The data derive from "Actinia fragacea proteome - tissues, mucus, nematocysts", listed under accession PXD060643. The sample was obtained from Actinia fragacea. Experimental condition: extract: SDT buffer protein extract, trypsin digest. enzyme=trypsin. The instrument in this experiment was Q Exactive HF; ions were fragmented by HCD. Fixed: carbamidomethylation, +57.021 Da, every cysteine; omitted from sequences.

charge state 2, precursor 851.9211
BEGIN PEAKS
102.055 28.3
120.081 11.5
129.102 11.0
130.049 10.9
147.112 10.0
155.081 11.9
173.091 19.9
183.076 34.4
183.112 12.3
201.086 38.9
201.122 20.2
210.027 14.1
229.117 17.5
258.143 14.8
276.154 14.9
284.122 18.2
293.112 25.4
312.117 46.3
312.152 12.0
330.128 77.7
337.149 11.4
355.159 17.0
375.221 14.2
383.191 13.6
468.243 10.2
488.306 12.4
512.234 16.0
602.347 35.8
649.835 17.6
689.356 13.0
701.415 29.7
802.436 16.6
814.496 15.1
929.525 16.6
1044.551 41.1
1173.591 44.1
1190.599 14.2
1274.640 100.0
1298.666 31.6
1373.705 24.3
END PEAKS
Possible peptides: {"EAEVTEDDIVNLVEK": 0.99}
Precursor error: -1.9 ppm
Cleavages seen: 13 of 14
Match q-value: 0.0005
Protein: Phosducin-like protein 3 (LOC116290070, A0A6P8HBB9)
Observed mass: 1701.828 Da
Fragment matches:
BEGIN PEAKS
102.055 28.3 [a1]
120.081 11.5 [?]
129.102 11.0 [y1-H2O]
130.049 10.9 [?]
147.112 10.0 [y1]
155.081 11.9 [?]
173.091 19.9 [a2]
183.076 34.4 [b2-H2O]
183.112 12.3 [internal VT-H2O]
201.086 38.9 [b2]
201.122 20.2 [internal VT]
210.027 14.1 [?]
229.117 17.5 [internal EV]
258.143 14.8 [y2-H2O]
276.154 14.9 [y2]
284.122 18.2 [?]
293.112 25.4 [?]
312.117 46.3 [b3-H2O]
312.152 12.0 [?]
330.128 77.7 [b3]
337.149 11.4 [?]
355.159 17.0 [?]
375.221 14.2 [y3]
383.191 13.6 [?]
468.243 10.2 [?]
488.306 12.4 [y4]
512.234 16.0 [b5-H2O]
602.347 35.8 [y5]
649.835 17.6 [?]
689.356 13.0 [?]
701.415 29.7 [y6]
802.436 16.6 [?]
814.496 15.1 [y7]
929.525 16.6 [y8]
1044.551 41.1 [y9]
1173.591 44.1 [y10]
1190.599 14.2 [?]
1274.640 100.0 [y11]
1298.666 31.6 [?]
1373.705 24.3 [y12]
END PEAKS